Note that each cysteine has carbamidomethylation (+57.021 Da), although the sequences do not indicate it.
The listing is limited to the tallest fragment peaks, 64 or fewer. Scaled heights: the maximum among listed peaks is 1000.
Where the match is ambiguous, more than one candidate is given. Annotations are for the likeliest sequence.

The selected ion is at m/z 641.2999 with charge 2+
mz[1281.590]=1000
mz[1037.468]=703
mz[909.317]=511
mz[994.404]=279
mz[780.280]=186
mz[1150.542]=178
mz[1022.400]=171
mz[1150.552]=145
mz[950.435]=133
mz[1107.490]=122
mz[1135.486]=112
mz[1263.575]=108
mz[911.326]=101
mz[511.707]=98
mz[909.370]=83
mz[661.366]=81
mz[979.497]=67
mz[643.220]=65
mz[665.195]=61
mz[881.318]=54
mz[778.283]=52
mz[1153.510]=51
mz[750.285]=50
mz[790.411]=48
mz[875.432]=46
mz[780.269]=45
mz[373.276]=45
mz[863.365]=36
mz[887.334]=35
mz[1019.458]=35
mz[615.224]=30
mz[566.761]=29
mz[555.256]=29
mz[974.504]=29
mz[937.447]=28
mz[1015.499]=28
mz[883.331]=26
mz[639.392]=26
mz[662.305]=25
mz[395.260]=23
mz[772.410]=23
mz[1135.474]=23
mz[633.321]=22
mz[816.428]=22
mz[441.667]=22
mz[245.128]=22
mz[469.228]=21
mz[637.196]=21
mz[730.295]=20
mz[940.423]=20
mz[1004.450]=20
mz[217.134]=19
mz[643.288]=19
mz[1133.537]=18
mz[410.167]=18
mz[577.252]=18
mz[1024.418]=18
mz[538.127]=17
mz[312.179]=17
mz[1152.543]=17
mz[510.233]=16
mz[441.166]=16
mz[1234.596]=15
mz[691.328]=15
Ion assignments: 1281.590 [precursor] | 1037.468 [y8] | 909.317 [b7] | 994.404 [a8] | 780.280 [b6] | 1022.400 [b8] | 1150.552 [y9] | 950.435 [y7] | 1107.490 [a9] | 1135.486 [b9] | 511.707 [b8++] | 643.220 [b5] | 790.411 [y6] | 373.276 [y3] | 1019.458 [y8-H2O] | 615.224 [a5] | 639.392 [y5] | 772.410 [y6-H2O] | 245.128 [b2] | 217.134 [a2] | 1133.537 [y9-NH3] | 510.233 [y8-H2O++]
Sequences that fit:
- MLSCEHELLK, carrying a sodium ion in place of a proton (+21.982 Da) at an undetermined site (prob. 0.90)
Source protein: Cysteine-rich secretory protein 1 (Crisp1, Q03401); Protein positions: 221-230; Measured neutral mass: 1280.585 Da

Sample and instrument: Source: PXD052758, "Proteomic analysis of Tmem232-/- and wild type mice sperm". Source species: Mus musculus. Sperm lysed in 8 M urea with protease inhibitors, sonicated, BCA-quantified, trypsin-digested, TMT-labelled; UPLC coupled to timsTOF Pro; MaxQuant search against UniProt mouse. Experimental condition: material: sperm from caudal epididymis; time: 8 weeks old; multiplexed genotypes: Tmem232 knockout and wild type. Proteins were digested with trypsin. Mass spectrometer: timsTOF Pro. Where isotope peaks gave a fragment's charge, it was converted to its singly charged m/z.